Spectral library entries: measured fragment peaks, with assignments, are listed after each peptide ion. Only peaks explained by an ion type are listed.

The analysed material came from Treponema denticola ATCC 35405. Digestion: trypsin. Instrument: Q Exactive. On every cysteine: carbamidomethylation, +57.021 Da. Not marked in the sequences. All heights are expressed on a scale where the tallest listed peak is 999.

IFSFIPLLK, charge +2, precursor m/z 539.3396
<pre>
120.081	999 [imm. F]
129.102	106 [y1-H2O]
130.086	53 [y1-NH3]
147.113	117 [y1]
183.149	219 [int IP-CO]
207.113	141 [int FS-CO]
211.144	452 [int IP]
217.099	21 [int FS-H2O]
233.165	594 [a2]
235.107	188 [int FS]
242.186	62 [y2-H2O]
260.196	335 [y2]
261.159	123 [b2]
324.228	226 [int IPL]
330.181	49 [b3-H2O]
348.192	81 [b3]
364.165	112 [int FSF-H2O]
373.281	54 [y3]
382.178	29 [int FSF]
445.244	68 [int SFIP]
452.325	21 [y4-H2O]
470.333	868 [y4]
530.335	24 [precursor-H2O++]
583.418	76 [y5]
730.486	36 [y6]
817.516	150 [y7]
964.593	32 [y8]
</pre>
Certainty: 0.99

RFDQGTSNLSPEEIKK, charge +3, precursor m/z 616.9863
<pre>
120.081	999 [imm. F]
129.102	731 [y1-H2O]
130.086	119 [y1-NH3]
147.113	214 [y1]
183.113	95 [int LS-H2O]
201.123	139 [int LS]
202.082	97 [int SN]
227.102	192 [int PE]
275.208	161 [y2]
356.145	474 [int PEE]
372.218	127 [y6++]
419.203	355 [b3]
443.177	166 [int SPEE]
469.229	159 [int PEEI]
547.262	119 [b4]
604.284	215 [b5]
705.328	158 [b6]
743.429	325 [y6]
774.351	104 [b7-H2O]
792.364	138 [b7]
830.462	185 [y7]
878.411	150 [a8]
906.403	529 [b8]
</pre>
Certainty: 0.99

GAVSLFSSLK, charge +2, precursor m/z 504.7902
<pre>
120.081	999 [imm. F]
129.066	289 [b2]
129.102	617 [y1-H2O]
130.086	250 [y1-NH3]
147.113	532 [y1]
159.113	111 [int VS-CO]
173.129	421 [int SL-CO]
183.113	204 [int SL-H2O]
187.108	210 [int VS]
201.124	472 [int SL]
207.112	88 [int FS-CO]
228.134	191 [b3]
233.165	89 [int LF-CO]
235.106	107 [int FS]
240.134	109 [int AVS-H2O]
258.145	90 [int AVS]
260.197	287 [y2]
261.159	119 [int LF]
297.156	81 [b4-H2O]
304.129	290 [int FSS-H2O]
322.139	93 [int FSS]
330.183	78 [int SLF-H2O]
347.229	338 [y3]
348.192	181 [int SLF]
434.261	494 [y4]
581.330	574 [y5]
694.414	328 [y6]
781.446	894 [y7]
880.507	86 [y8]
</pre>
Certainty: 0.99

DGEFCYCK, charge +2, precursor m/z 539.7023
<pre>
120.081	807 [imm. F]
129.102	794 [y1-H2O]
130.086	391 [y1-NH3]
133.043	338 [imm. C(cam)]
136.076	490 [imm. Y]
145.061	393 [a2]
147.113	484 [y1]
173.056	483 [b2]
187.071	166 [int GE]
284.087	105 [b3-H2O]
289.133	168 [y2-H2O]
290.116	128 [y2-NH3]
296.106	315 [int CY-CO]
302.098	223 [b3]
307.143	999 [y2]
308.107	330 [int FC]
324.101	334 [int CY]
470.207	444 [y3]
484.132	125 [int CYC]
630.238	453 [y4]
777.306	264 [y5]
</pre>
Certainty: 0.99